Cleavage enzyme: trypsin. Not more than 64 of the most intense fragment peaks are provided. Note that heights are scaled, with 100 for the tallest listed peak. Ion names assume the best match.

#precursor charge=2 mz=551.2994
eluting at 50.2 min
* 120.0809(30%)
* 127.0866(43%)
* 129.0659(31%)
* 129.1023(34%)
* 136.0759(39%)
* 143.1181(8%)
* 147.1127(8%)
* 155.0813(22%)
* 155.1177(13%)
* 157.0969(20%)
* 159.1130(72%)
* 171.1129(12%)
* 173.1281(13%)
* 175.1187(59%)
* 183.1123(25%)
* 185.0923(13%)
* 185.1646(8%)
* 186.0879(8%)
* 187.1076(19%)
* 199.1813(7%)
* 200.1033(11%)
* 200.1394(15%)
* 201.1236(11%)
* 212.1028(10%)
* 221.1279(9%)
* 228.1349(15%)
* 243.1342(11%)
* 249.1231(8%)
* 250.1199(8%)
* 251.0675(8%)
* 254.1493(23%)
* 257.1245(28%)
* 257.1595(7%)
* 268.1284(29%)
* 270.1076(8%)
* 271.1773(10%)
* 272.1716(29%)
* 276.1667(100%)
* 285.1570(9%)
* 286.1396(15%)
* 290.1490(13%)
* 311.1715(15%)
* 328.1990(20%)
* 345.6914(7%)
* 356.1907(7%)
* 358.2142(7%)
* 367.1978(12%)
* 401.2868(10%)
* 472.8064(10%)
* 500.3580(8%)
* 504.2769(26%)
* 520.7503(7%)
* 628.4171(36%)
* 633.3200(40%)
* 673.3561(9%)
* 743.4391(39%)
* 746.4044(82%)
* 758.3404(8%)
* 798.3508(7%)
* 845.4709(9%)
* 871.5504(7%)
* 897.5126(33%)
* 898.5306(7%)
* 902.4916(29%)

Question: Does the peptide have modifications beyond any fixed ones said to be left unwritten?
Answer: No.

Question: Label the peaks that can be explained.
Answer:
- y(1) +R, 175.1187
- y(2) +T, 276.1667
- y(4) +LD, 504.2769
- y(5) +E, 633.3200
- y(6) +I, 746.4044
- y(7) +V, 845.4709
- y(8) +G, 902.4916
- b(2) +GA, 129.0659
- b(3) +A, 200.1033
- b(4) +G, 257.1245
- b(5) +V, 356.1907
- a(5), 328.1990
- int(AGV), 228.1349

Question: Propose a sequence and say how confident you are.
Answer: GAAGVIELDTR
Reliability: confident, 99%

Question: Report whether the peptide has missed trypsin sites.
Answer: No.